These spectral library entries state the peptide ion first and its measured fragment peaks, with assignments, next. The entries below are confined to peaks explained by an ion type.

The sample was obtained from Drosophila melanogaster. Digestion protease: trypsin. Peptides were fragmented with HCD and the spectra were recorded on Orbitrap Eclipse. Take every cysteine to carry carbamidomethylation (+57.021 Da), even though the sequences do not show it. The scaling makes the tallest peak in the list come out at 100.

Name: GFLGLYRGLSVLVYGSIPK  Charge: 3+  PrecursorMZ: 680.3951
159.113,6 internal SV-CO
171.113,5 internal LG
177.102,51 a2
185.165,13 internal VL-CO
187.108,5 internal SV
205.097,26 b2
213.160,7 internal VL
226.155,11 y2-H2O
244.165,100 y2
290.114,9 internal YGS-H2O
308.124,6 internal YGS
318.182,8 b3
375.203,10 b4
501.303,28 y5
523.794,4 b10-H2O++
664.366,63 y6
763.434,48 y7
776.447,10 y14++
832.988,6 y15++
861.500,42 y16++
876.518,24 y8
918.042,22 y17++
949.565,5 a9
977.555,10 b9
1046.576,16 b10-H2O
1062.616,7 y10
1064.589,19 b10
1135.661,14 a11
1163.654,38 b11
1276.737,18 b12
Chance of being right: 0.99

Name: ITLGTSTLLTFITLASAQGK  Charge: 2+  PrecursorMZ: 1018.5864
187.144,28 a2
197.128,27 b2-H2O
204.134,13 y2
215.139,47 b2
254.150,9 internal TLG-H2O
272.161,17 internal TLG
310.212,20 b3-H2O
314.183,7 y3-H2O
315.166,8 y3-NH3
328.223,9 b3
332.193,19 y3
373.209,12 internal TLGT
385.243,9 b4
403.229,23 y4
468.281,14 b5-H2O
486.291,8 b5
490.261,48 y5
555.313,13 b6-H2O
561.298,44 y6
573.323,8 b6
656.362,24 b7-H2O
769.443,22 b8-H2O
775.429,61 y8
888.512,44 y9
983.573,7 b10-H2O
1035.579,55 y10
1136.628,100 y11
1232.689,7 y12-NH3
1249.710,77 y12
1362.794,30 b13
1463.843,25 y14
1550.875,29 y15
1651.921,7 y16
1652.926,10 y16 isotope
1708.940,18 y17
Chance of being right: 0.99